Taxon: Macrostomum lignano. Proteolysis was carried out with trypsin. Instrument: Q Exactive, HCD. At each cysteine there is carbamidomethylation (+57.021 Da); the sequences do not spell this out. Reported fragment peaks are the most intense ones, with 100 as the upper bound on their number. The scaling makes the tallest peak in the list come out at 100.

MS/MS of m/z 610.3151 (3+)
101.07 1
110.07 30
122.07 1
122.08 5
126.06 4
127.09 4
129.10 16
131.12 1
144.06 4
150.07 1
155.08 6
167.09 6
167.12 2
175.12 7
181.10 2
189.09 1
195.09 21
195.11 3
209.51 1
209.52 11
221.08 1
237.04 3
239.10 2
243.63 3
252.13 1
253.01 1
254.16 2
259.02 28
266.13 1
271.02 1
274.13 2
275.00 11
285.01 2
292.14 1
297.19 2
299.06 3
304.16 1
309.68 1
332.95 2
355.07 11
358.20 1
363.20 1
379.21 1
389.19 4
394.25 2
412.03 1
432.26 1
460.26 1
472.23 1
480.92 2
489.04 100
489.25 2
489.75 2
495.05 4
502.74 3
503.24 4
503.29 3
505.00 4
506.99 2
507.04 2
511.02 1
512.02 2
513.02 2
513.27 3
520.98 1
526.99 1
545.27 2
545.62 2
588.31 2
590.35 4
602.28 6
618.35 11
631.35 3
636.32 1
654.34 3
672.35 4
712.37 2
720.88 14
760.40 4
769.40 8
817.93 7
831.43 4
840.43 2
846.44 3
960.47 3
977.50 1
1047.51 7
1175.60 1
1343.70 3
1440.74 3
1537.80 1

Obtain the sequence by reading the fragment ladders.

The precursor appears at m/z 610.3151 with charge 3+; its neutral mass is 1827.923 Da.

y-ion ladder, read starting at the C-terminus, from H2O plus a proton (19.018):
y1 175.12: +156.10 = R
y2 304.16: +129.04 = E
y3 432.26: +128.10 = K
y4 503.29: +71.03 = A
y5 631.35: +128.06 = Q
y6 760.40: +129.05 = E
y7 831.43: +71.03 = A
y8 960.47: +129.04 = E
y9 1047.51: +87.04 = S
y10 1175.60: +128.09 = K
y12 1343.70: +168.10 = a gap that could be A + P
y13 1440.74: +97.04 = P
y14 1537.80: +97.06 = P
Final y -> MH+: 291.13 = a gap that could be Q + Y

Reading the b ions from the N-terminus, with a proton (1.007) as the start:
b2 195.09: +194.08 = a gap that could be G + H
b3 292.14: +97.05 = P
b4 389.19: +97.05 = P
b 654.34: +265.15 = a gap that could be H + K

That gives (194.08 Da)PPP(168.10 Da)KSEAEQAKER; these steps do not settle the rest.

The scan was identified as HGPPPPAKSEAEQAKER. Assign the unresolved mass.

194.08 = HG (calculated 194.080)
168.10 = PA (calculated 168.090)
Its calculated mass is 1827.923 Da, and the precursor gives 1827.923.

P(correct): 0.99
Peak annotations: Q immonium at 101.07; H immonium at 110.07; a2 at 167.09; y1 at 175.12; b2 at 195.09; b5 2+ at 243.63; int. GPP at 252.13; b3-H2O at 274.13; b3 at 292.14; int. PAK at 297.19; y2 at 304.16; int. PPPA at 363.20; b4 at 389.19; int. PPAK at 394.25; y3 at 432.26; int. PPPPA at 460.26; y8-NH3 2+ at 472.23; y4 at 503.29; y14 3+ at 513.27; y15 3+ at 545.62; y10 2+ at 588.31; y5 at 631.35; b7-H2O at 636.32; b7 at 654.34; y12 2+ at 672.35; y13 2+ at 720.88; y6 at 760.40; y14 2+ at 769.40; y15 2+ at 817.93; y7 at 831.43; y16 2+ at 846.44; y8 at 960.47; y9 at 1047.51; y10 at 1175.60; y12 at 1343.70; y13 at 1440.74; y14 at 1537.80